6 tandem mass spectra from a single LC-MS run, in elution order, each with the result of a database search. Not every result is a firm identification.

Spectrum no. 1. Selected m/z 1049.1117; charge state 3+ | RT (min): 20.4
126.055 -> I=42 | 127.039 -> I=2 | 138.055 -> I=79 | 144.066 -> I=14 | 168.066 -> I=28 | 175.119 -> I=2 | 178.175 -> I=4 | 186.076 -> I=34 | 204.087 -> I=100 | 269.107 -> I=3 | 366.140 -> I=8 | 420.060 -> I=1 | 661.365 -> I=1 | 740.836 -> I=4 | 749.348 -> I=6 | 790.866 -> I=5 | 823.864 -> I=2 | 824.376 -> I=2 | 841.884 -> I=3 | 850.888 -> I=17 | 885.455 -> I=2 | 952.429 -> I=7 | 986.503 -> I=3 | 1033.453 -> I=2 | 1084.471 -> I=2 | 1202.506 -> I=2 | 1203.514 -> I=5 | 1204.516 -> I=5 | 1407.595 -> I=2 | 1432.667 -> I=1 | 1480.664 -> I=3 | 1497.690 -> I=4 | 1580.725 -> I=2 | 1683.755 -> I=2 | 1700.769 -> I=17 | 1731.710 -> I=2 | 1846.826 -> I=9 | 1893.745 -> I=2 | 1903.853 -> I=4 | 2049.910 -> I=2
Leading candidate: HMN(+1647.61)ETSHTQGSLR (0.90)
Bonds covered: 5 of 12 | Residues whose order the peaks leave open: H1-M2, N3-E4, S6-H7, T8-L12
Annotated peaks: oxonium HexNAc 204.09; oxonium HexNAc fragment 138.06; oxonium HexNAc-H2O 186.08; oxonium HexNAc-2H2O 168.07; Y1 1700.77; Y1^2+ 850.89; oxonium HexNAc fragment 144.07; Y1+Fuc 1846.83; oxonium HexHexNAc 366.14; Y2^2+ 952.43; Y0^2+ 749.35; Y0 1497.69; Y2 1903.85; y9 986.50; b2 269.11; y8 885.46; Y3^2+ 1033.45; y1 175.12; Y2+Fuc 2049.91; y6 661.37

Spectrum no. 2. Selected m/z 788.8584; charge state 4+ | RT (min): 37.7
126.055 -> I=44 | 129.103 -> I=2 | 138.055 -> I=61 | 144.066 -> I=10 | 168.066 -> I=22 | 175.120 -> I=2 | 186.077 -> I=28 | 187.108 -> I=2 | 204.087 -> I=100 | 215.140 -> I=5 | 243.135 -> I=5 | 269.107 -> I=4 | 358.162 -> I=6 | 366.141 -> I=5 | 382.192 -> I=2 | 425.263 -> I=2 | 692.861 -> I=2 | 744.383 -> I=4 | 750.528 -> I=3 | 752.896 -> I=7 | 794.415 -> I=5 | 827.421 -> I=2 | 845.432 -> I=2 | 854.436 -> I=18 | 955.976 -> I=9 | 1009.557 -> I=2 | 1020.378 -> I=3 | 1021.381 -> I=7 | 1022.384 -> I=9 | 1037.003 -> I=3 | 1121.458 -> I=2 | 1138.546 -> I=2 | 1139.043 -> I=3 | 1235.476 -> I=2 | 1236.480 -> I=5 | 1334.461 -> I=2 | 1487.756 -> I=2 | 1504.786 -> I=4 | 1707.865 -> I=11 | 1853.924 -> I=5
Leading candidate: MHIN(+1647.61)GSNVQVLHR (0.90)
Bonds covered: 5 of 12 | Residues whose order the peaks leave open: M1-H2, G5-V10, L11-H12
Annotated peaks: oxonium HexNAc 204.09; oxonium HexNAc fragment 138.06; oxonium HexNAc-H2O 186.08; oxonium HexNAc-2H2O 168.07; Y1^2+ 854.44; Y1 1707.87; oxonium HexNAc fragment 144.07; Y2^2+ 955.98; Y0^2+ 752.90; oxonium HexHexNAc 366.14; Y1+Fuc 1853.92; Y0 1504.79; b2 269.11; Y3^2+ 1037.00; y9 1009.56; y1 175.12; y3 425.26; b3 382.19

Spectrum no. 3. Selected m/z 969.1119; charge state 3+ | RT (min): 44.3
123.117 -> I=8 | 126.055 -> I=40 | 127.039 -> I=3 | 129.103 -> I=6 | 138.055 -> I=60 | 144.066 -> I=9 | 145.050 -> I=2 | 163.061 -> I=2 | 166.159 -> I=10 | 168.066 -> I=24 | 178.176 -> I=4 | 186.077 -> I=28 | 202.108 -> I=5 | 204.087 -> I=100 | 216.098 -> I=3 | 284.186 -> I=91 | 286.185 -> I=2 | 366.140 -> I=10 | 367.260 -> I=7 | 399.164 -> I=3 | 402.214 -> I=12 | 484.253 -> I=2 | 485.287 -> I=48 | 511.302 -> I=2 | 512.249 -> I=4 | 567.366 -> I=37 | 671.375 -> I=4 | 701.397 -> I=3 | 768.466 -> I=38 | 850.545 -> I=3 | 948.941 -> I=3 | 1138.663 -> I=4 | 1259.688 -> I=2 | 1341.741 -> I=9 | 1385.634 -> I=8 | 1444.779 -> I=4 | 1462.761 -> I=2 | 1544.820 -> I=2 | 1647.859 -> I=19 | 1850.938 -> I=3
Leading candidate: unassigned

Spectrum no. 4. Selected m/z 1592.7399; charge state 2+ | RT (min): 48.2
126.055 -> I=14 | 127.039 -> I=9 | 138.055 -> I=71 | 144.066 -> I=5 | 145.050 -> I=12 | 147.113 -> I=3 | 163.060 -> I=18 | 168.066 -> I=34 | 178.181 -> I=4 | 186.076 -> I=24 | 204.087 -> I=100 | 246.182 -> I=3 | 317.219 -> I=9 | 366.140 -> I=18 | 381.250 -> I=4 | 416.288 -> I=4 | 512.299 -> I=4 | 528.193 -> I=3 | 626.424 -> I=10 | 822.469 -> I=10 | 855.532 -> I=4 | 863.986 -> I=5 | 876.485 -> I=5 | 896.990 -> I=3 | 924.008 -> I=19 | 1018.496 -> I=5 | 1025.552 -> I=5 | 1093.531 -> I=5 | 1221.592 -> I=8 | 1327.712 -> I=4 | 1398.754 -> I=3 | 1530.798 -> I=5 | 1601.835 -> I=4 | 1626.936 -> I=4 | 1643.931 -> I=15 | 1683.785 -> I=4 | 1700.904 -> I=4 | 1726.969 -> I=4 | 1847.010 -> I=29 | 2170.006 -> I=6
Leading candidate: KFHVN(+1540.53)YTQPLVAVK (0.90)
Bonds covered: 7 of 13 | Residues whose order the peaks leave open: K1-V4, N5-Y6, T7-Q8, P9-L10
Annotated peaks: oxonium HexNAc 204.09; oxonium HexNAc fragment 138.06; oxonium HexNAc-2H2O 168.07; Y1 1847.01; oxonium HexNAc-H2O 186.08; Y1^2+ 924.01; oxonium HexHexNAc 366.14; Y0 1643.93; y6 626.42; Y0^2+ 822.47; y3 317.22; Y2^2+ 1025.55; oxonium HexNAc fragment 144.07; y8 855.53; b4 512.30; b11 1327.71; y4 416.29; int. PLVA 381.25; y1 147.11; b12 1398.75; oxonium Hex2HexNAc 528.19; y2 246.18

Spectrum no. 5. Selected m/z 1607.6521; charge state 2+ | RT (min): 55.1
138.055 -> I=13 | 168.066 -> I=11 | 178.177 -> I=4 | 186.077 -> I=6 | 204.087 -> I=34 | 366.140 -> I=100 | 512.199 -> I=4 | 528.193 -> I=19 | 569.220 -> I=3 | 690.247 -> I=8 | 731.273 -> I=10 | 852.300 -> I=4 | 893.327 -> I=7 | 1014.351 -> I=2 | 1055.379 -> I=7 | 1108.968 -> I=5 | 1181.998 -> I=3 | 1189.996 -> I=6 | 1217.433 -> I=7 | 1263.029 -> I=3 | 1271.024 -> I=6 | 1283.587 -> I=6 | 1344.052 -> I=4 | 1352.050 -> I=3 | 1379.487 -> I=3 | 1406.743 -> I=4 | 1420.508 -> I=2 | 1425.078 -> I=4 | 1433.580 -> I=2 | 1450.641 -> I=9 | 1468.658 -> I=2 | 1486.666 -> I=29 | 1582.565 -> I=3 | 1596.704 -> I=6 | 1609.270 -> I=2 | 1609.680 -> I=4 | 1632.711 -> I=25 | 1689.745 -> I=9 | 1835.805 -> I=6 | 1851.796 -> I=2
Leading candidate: not identified

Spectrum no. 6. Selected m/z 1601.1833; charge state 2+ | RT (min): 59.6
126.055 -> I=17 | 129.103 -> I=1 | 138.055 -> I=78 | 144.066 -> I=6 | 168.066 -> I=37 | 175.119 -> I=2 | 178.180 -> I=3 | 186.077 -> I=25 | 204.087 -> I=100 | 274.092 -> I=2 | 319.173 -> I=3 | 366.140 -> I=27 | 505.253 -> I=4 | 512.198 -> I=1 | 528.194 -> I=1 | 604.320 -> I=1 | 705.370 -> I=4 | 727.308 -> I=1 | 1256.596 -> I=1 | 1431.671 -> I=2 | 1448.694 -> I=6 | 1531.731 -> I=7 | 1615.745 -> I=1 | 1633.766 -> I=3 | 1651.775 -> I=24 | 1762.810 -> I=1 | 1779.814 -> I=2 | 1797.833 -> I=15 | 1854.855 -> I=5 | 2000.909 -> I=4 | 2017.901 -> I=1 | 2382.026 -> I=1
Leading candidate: ETWNNVTVWGSR, glycosylated (about 1753 Da of glycan, composition uncertain) (0.90)
Annotated peaks: oxonium HexNAc 204.09; oxonium HexNAc fragment 138.06; oxonium HexNAc-2H2O 168.07; oxonium HexHexNAc 366.14; oxonium HexNAc-H2O 186.08; Y1 1651.78; Y1+Fuc 1797.83; oxonium HexNAc fragment 144.07; Y0 1448.69; Y2 1854.86; y4 505.25; y6 705.37; Y2+Fuc 2000.91; y3 319.17; y1 175.12; y5 604.32; oxonium Hex2HexNAc 528.19; oxonium HexHexNAcFuc 512.20; b6-NH3 727.31

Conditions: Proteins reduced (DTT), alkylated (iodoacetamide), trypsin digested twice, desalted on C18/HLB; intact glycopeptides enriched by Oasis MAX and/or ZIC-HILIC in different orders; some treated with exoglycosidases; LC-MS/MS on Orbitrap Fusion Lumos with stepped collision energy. Experimental condition: organism: Mus musculus; material: brain; treatment: untreated; extract: MAX glycopeptide enrichment. Enzyme used for proteolysis: trypsin. Recorded with HCD fragmentation (instrument: Orbitrap Fusion Lumos).